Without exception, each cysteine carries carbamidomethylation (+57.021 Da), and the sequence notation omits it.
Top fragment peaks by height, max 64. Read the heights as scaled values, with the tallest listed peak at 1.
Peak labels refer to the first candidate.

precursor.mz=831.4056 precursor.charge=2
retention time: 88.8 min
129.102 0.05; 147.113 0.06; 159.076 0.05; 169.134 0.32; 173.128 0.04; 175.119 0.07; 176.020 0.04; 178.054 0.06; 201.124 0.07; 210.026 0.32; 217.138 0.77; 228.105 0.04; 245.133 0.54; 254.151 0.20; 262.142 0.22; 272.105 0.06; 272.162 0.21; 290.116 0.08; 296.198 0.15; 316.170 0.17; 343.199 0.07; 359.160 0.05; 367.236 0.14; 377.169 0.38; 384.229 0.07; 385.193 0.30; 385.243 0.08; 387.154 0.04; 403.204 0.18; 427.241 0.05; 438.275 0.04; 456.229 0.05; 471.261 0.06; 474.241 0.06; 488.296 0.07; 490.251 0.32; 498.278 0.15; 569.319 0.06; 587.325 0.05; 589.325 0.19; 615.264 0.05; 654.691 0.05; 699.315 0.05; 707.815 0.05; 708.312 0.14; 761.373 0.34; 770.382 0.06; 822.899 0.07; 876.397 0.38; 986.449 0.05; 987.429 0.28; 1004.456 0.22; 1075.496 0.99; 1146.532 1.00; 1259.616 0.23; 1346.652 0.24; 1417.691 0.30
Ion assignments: 147.11 y1 +K, 262.14 y2 +D, 377.17 y3 +D, 490.25 y4 +I, 589.33 y5 +V, 761.37 y7 +GD, 876.40 y8 +D, 1004.46 y9 +Q, 1075.50 y10 +A, 1146.53 y11 +A, 1259.62 y12 +L, 1346.65 y13 +S, 1417.69 y14 +A, 245.13 b2 +LM, 316.17 b3 +A, 403.20 b4 +S, 587.33 b6 +LA, 129.10 y1-18, 359.16 y3-18, 986.45 y9-18, 987.43 y9-17, 385.19 b4-18, 498.28 b5-18, 569.32 b6-18, 217.14 a2, 822.90 precursor-17^2, 159.08 internal AS, 173.13 internal SL-28, 201.12 internal SL, 254.15 internal ASL-18, 272.11 internal MAS-18, 272.16 internal ASL, 290.12 internal MAS, 343.20 internal ASLA, 387.15 internal DGDV
Assignment: LMASLAAQDGDVIDDK, probability 99%
Calculated monoisotopic mass: 1660.7978 Da | Mass error: -0.7 ppm | Share of listed intensity explained: 81% | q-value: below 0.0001 | Order not fixed by the main ion series: L1-M2, G10-D11

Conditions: Digestion enzyme: trypsin. Tandem mass spectra were obtained on Q Exactive.